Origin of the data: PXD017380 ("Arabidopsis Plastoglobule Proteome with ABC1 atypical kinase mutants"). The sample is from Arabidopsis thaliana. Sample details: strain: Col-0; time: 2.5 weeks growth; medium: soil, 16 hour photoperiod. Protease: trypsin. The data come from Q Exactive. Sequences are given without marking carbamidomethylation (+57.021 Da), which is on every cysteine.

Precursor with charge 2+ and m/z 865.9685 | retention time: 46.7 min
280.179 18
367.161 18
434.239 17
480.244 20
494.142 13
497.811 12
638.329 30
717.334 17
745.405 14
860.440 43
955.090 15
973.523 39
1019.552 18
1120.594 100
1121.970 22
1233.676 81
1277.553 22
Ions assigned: y7 745.405, y8 +D 860.440, y9 +I 973.523, y10 +F 1120.594, y11 +I 1233.676, b4-H2O 367.161, b5-H2O 480.244
Proposed peptide: EAPSIIFIDEIDAVAK (90%)
Elemental formula: C79H127N17O26; Precursor mass error: +5.0 ppm; Matched intensity: 63%; Bonds covered: 5 of 15; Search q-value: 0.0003